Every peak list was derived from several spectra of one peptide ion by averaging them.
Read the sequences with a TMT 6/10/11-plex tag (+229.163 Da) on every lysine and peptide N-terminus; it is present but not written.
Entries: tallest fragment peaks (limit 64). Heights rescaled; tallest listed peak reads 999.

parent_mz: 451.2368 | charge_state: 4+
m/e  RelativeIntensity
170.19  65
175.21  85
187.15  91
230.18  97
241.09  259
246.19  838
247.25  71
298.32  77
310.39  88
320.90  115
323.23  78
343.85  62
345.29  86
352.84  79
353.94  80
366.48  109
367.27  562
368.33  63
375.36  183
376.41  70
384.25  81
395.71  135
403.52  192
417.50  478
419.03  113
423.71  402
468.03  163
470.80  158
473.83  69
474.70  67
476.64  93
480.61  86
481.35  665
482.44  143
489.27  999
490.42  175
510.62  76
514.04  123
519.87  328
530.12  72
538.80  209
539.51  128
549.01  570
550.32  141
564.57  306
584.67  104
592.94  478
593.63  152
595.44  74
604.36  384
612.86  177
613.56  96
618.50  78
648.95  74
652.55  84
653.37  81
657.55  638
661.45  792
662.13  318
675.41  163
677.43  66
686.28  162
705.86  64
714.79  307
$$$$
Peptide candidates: {"HNPQRPPAGEGGEAR": "almost certain"}
Elemental formula: C72[13C]4H121N26[15N]O24
Explained intensity: 59%
Bonds covered: 12 of 14
Peak labels:
175.21  y1
246.19  y2
353.94  b4(2+)
367.27  b1
368.33  b1 iso1
375.36  y3
470.80  y10(2+)
480.61  b6(2+)
481.35  b2
482.44  b2 iso1
489.27  y5
490.42  y5 iso1
519.87  b13(3+) or b7-H2O(2+)
549.01  y11(2+)
550.32  a3
564.57  b8(2+)
592.94  b9(2+)
612.86  y12(2+)
657.55  b10(2+)
661.45  y13(2+)
675.41  y7
714.79  b12(2+)

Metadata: The biological material was derived from Zea mays. Peptide fragmentation: CID. Fragments were measured at unit resolution, so match them within 0.5 m/z.